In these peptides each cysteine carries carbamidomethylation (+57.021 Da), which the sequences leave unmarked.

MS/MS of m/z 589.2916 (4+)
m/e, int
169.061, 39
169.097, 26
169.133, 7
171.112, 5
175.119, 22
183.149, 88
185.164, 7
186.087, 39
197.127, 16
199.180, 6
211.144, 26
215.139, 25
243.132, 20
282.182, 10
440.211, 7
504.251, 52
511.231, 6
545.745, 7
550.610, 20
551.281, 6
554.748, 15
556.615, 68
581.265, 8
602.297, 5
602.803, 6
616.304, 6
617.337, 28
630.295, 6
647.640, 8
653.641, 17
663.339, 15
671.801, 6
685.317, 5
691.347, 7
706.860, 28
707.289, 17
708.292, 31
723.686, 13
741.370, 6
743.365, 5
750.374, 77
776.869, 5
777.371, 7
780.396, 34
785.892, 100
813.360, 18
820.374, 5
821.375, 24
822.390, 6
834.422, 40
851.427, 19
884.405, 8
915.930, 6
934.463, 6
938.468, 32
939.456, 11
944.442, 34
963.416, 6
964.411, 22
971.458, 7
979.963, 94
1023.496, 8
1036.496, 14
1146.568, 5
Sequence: GQPIAGGMQRPDAHSAYLGGSQR - 0.99
Modifications: none
Formula: C98H156N34O32S
Calculated monoisotopic mass: 2353.1346 Da
Share of listed intensity explained: 40%
Bonds covered: 12 of 22
From protein: Dynamin-related protein DRPB (TGGT1_321620, A0A125YT61)
Location: 759-781
Observed mass: 2353.137 Da
Stretches of unproven order: G1-Q2, G7-D12, A13-H14, G19-Q22
Fragment ions: 169.061 [b2-NH3]; 175.119 [y1]; 186.087 [b2]; 282.182 [int PIA]; 504.251 [y5]; 617.337 [y6]; 653.641 [y19+++]; 691.347 [y20+++]; 723.686 [y21+++]; 743.365 [b15-H2O++]; 780.396 [y7]; 822.390 [b9-H2O]; 834.422 [y8-NH3]; 851.427 [y8]; 915.930 [y17++]; 938.468 [y9]; 944.442 [y18++]; 971.458 [y19-NH3++]; 979.963 [y19++]; 1036.496 [y20++]; 1146.568 [y11]

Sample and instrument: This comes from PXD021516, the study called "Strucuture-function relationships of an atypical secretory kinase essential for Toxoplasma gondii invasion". Sample species: Toxoplasma gondii GT1. Protease: trypsin. Recorded on Q Exactive Plus.